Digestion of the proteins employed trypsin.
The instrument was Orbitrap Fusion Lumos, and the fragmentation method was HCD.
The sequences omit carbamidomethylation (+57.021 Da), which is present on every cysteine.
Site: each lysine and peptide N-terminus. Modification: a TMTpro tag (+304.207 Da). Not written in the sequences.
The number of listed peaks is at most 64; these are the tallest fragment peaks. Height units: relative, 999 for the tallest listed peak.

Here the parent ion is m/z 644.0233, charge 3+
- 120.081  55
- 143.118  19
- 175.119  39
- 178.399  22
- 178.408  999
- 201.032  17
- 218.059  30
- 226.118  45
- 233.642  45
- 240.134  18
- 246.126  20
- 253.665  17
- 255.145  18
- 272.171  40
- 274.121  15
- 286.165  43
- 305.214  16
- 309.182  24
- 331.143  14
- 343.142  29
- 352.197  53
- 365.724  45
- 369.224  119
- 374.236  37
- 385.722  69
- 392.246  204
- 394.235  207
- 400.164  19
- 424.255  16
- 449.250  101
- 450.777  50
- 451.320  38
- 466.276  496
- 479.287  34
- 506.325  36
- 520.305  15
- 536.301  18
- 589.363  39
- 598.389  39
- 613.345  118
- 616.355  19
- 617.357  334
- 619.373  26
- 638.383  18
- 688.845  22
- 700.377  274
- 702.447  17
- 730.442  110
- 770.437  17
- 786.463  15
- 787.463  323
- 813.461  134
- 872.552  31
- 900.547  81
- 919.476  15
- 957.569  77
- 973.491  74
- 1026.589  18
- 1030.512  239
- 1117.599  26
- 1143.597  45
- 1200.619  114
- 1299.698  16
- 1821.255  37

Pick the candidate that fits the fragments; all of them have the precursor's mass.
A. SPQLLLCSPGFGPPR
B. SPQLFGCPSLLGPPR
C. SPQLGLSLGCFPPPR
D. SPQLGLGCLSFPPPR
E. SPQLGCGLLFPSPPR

Choose D, SPQLGLGCLSFPPPR. b and y ions matched to peaks: 7 for A, 7 for B, 14 for C, 19 for D and 12 for E.

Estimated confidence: 99%
Assignments:
  120.081 Imm-F
  175.119 y1
  218.059 int(GC)
  226.118 int(PQ)
  233.642 y4++
  246.126 int(CL-CO)
  255.145 y2-NH3
  272.171 y2
  274.121 int(CL)
  305.214 tag ion
  331.143 int(LGC)
  352.197 y3-NH3
  369.224 y3
  392.246 b1
  449.250 y4-NH3
  466.276 y4
  589.363 a3
  613.345 y5
  617.357 b3
  700.377 y6
  702.447 a4
  730.442 b4
  770.437 b5-NH3
  787.463 b5
  813.461 y7
  872.552 a6
  900.547 b6
  957.569 b7
  973.491 y8
  1030.512 y9
  1117.599 b8
  1143.597 y10
  1200.619 y11
  1299.698 b10-H2O